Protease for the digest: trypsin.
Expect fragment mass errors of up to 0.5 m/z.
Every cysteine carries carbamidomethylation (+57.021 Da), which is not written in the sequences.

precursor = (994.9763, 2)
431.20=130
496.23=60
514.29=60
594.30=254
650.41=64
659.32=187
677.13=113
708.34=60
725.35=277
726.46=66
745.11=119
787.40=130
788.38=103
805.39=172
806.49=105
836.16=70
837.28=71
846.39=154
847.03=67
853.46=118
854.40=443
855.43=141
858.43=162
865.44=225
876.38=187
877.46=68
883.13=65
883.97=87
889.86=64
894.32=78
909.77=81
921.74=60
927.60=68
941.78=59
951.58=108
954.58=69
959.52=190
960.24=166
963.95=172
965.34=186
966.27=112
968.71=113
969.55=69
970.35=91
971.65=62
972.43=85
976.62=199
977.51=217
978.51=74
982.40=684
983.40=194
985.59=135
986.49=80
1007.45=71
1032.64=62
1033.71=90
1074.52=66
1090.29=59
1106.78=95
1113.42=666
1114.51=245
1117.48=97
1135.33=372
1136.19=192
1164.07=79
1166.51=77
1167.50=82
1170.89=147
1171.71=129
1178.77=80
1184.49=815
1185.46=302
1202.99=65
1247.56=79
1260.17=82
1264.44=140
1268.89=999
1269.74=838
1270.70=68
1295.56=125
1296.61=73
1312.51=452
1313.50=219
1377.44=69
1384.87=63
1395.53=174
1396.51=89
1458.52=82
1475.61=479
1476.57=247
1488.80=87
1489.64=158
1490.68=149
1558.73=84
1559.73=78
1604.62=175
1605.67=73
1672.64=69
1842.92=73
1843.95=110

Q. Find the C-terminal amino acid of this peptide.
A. K (lysine).

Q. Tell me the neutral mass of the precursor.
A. 1987.938 Da. Working: subtract the proton mass 1.00728 from the m/z, then multiply by 2.

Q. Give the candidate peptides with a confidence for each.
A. LGLTEYQAMQEMYNGIK [99%]

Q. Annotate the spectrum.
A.
431.20: y4
496.23: b5-H2O
514.29: b5
594.30: y5
659.32: b6-H2O
708.34: y6-NH3
725.35: y6
726.46: y6 iso1
787.40: b7-H2O
805.39: b7
806.49: b7 iso1
837.28: y7-NH3
853.46: y14^2
854.40: y7
855.43: y7 iso1
858.43: b8-H2O
876.38: b8
877.46: b8 iso1
909.77: y15^2
965.34: y8-NH3
966.27: y8-NH3 iso1
982.40: y8
983.40: y8 iso1
1007.45: b9
1113.42: y9
1114.51: y9 iso1
1117.48: b10-H2O
1135.33: b10
1136.19: b10 iso1
1166.51: y10-H2O
1167.50: y10-NH3
1184.49: y10
1185.46: y10 iso1
1247.56: b11-NH3
1264.44: b11
1295.56: y11-NH3
1296.61: y11-NH3 iso1
1312.51: y11
1313.50: y11 iso1
1377.44: b12-H2O
1395.53: b12
1396.51: b12 iso1
1475.61: y12
1476.57: y12 iso1
1558.73: b13
1559.73: b13 iso1
1604.62: y13
1605.67: y13 iso1
1672.64: b14
1842.92: b16

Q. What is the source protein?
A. Arginine kinase (A0A8W8JJL1), residues 349 to 365 (other genes whose proteins hold it: 7).

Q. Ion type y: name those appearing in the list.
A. y4, y5, y6, y7, y8, y9, y10, y11, y12, y13, y14 and y15.

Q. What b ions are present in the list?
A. b5, b7, b8, b9, b10, b11, b12, b13, b14 and b16.

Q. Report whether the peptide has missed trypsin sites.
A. Missed sites: 0.